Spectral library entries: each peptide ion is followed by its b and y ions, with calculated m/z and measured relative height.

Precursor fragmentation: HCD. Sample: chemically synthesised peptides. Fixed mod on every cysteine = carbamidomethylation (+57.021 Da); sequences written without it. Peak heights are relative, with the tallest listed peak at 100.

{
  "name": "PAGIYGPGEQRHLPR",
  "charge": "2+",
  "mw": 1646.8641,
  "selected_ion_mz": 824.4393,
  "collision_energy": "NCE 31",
  "m_z": [1479.781, 1376.707, 1309.676, 1263.623, 1146.613, 1126.564, 1089.591, 842.404, 806.474, 775.913, 740.394, 737.383, 711.884, 688.857, 655.342, 632.315, 573.810, 559.287, 545.299, 522.315, 502.266, 385.256, 339.203, 272.172, 226.119, 175.119, 169.097],
  "I": [8, 56, 12, 19, 19, 32, 11, 44, 70, 37, 26, 10, 14, 31, 38, 27, 35, 19, 29, 71, 31, 30, 83, 100, 87, 54, 21],
  "ann": ["y13", "b13", "y11", "b12", "y10", "b11", "y9", "b9", "y6", "y14^2", "y13^2", "b14^2", "y12^2", "b13^2", "y11^2", "b12^2", "y10^2", "b6", "y9^2", "y4", "b5", "y3", "b4", "y2", "b3", "y1", "b2"]
}

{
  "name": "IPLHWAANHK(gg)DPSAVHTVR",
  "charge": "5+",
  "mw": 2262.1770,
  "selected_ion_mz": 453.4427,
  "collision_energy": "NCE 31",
  "m_z": [1223.649, 981.511, 901.956, 866.484, 808.916, 791.400, 773.398, 769.432, 682.399, 680.858, 647.326, 612.328, 611.362, 601.640, 539.613, 515.934, 512.294, 492.255, 491.259, 454.241, 433.746, 428.232, 385.219, 375.235, 341.703, 306.185, 274.187, 257.149, 256.651, 211.144, 175.119],
  "I": [4, 16, 25, 55, 20, 12, 15, 20, 25, 11, 64, 24, 32, 43, 23, 10, 100, 11, 26, 50, 97, 5, 12, 72, 5, 17, 15, 24, 59, 20, 27],
  "ann": ["y10", "y9", "y15^2", "y8", "y14^2", "b13^2", "y13^2", "y7", "y6", "y11^2", "y16^3", "y10^2", "y5", "y15^3", "y14^3", "y13^3", "y4", "y12^3", "y9^2", "y11^3", "y8^2", "b10^3", "y7^2", "y3", "y6^2", "y5^2", "y2", "y7^3", "y4^2", "b2", "y1"]
}

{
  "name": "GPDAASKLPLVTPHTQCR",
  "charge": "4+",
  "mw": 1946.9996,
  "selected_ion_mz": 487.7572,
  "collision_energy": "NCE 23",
  "m_z": [998.484, 899.415, 798.368, 740.394, 661.356, 627.310, 604.814, 598.649, 564.256, 560.307, 556.287, 536.628, 512.949, 499.745, 499.215, 483.938, 475.769, 450.211, 441.240, 419.227, 412.183, 403.545, 399.687, 371.194, 370.701, 351.161, 341.146, 314.158, 270.108, 155.081],
  "I": [1, 3, 12, 19, 6, 13, 100, 81, 5, 30, 14, 31, 11, 20, 3, 1, 3, 8, 6, 5, 5, 64, 14, 3, 9, 2, 7, 4, 14, 12],
  "ann": ["y8", "y7", "y6", "b8", "y11^2", "b7", "y10^2", "y16^3", "y4", "y15^3", "y9^2", "y14^3", "y13^3", "y8^2", "b6", "y12^3", "b10^2", "y7^2", "y11^3", "b9^2", "b5", "y10^3", "y6^2", "y9^3", "b8^2", "y5^2", "b4", "b7^2", "b3", "b2"]
}

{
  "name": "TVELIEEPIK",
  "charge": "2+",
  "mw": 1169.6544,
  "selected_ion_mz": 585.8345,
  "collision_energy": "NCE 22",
  "m_z": [1024.556, 970.546, 841.503, 814.419, 728.419, 685.377, 615.335, 556.334, 535.311, 486.292, 485.776, 443.250, 364.713, 357.250, 330.166, 201.123, 147.113],
  "I": [1, 90, 27, 2, 34, 2, 33, 7, 4, 18, 12, 24, 5, 12, 40, 100, 7],
  "ann": ["b9", "y8", "y7", "b7", "y6", "b6", "y5", "b5", "y9^2", "y4", "y8^2", "b4", "y6^2", "y3", "b3", "b2", "y1"]
}

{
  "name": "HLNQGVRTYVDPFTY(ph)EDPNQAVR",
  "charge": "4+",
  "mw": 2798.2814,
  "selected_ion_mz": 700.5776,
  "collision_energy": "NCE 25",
  "m_z": [1283.649, 1272.526, 1171.478, 1168.622, 1164.010, 1058.462, 1000.949, 936.427, 928.448, 842.708, 819.029, 814.913, 799.406, 764.389, 758.827, 690.855, 684.379, 649.342, 642.328, 636.766, 587.326, 586.243, 584.815, 543.611, 535.281, 473.283, 464.728, 460.905, 400.206, 345.224, 342.693, 274.187, 251.150, 175.119],
  "I": [6, 6, 14, 2, 2, 38, 9, 17, 23, 7, 7, 36, 46, 100, 8, 38, 90, 2, 98, 38, 7, 4, 15, 8, 4, 6, 2, 6, 11, 12, 57, 7, 5, 21],
  "ann": ["b11", "y10", "y9", "b10", "b19^2", "b17^2", "b16^2", "b15^2", "y8", "b21^3", "b20^3", "b14^2", "y7", "b13^2", "y12^2", "b12^2", "y6", "b6", "b11^2", "y10^2", "y5", "y9^2", "b10^2", "b14^3", "b9^2", "y4", "y8^2", "b12^3", "y7^2", "y3", "y6^2", "y2", "b2", "y1"]
}